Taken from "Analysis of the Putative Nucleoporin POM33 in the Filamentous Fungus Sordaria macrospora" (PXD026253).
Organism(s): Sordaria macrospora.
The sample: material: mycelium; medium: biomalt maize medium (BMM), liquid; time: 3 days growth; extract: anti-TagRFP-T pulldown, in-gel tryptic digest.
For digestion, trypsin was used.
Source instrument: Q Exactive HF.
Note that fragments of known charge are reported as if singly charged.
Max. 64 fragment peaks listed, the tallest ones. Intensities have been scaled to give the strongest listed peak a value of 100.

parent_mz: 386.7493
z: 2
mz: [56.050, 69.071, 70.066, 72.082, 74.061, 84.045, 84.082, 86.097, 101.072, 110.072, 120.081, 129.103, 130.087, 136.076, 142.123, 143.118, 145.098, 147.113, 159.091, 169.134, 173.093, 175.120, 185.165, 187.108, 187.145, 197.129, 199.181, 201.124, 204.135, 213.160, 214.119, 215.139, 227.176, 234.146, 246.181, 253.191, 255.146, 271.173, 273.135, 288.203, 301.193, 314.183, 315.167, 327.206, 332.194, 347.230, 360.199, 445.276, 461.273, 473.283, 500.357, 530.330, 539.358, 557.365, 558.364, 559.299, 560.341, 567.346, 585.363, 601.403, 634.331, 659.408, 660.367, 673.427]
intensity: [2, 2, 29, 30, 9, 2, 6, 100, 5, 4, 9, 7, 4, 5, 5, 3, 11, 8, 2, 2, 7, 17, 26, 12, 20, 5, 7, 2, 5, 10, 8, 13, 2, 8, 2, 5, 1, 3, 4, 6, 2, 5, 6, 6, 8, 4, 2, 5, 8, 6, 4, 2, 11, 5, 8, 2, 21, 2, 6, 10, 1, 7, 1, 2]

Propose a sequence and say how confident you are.
VLVNISK (confidence 0.98)

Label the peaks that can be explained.
ion	m/z
y1	147.113
y2	234.146
y3	347.230
y4	461.273
y5	560.341
y6	673.427
b2	213.160
b5	539.358
y1-H2O	129.103
y1-NH3	130.087
a2	185.165
internal IS	201.124
internal VN	214.119
internal NIS	315.167
internal LVN	327.206
Imm-V	72.082
Imm-K-NH3	84.082
Imm-L/I	86.097
Probable second peptide in the scan: ITLIQGK (2+), giving y2 204.135, b2 215.139, y3 332.194, y4 445.276, y5 558.364, y6 659.408